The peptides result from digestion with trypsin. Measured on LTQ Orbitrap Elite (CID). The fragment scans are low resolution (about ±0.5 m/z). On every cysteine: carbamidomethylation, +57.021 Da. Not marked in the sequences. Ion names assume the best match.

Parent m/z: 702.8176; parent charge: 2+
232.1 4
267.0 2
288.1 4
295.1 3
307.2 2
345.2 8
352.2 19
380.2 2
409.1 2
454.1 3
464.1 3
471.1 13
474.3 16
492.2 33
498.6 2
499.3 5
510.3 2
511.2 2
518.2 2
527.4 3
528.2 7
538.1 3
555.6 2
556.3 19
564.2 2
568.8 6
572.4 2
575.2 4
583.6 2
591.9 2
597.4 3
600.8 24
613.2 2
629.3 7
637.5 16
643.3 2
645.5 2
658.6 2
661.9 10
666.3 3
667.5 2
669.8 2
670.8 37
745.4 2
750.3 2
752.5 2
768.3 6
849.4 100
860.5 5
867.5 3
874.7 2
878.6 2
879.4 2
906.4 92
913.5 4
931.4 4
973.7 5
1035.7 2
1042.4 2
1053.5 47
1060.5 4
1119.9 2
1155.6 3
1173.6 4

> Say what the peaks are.
232.1,y2
345.2,y3
474.3,y4
637.5,y5
752.5,y6
849.4,y7
906.4,y8
1053.5,y9
527.4,y9 2+
600.8,y10 2+
629.3,y11 2+
352.2,b3
499.3,b4
556.3,b5
768.3,b7
931.4,b8
1060.5,b9
1173.6,b10
750.3,b7-H2O
913.5,b8-H2O
1042.4,b9-H2O
1155.6,b10-H2O
471.1,a4
528.2,a5

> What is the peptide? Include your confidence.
{"FGM[Oxidation]FGPDYELGR": 0.99}

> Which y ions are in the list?
y2, y3, y4, y5, y6, y7, y8, y9, y10 and y11.

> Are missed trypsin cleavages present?
Missed cleavages: none.

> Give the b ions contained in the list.
b3, b4, b5, b7, b8, b9 and b10.

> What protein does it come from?
Uncharacterized protein (MXAN_6751, Q1CXK5, Myxococcus xanthus), residues 327 to 338.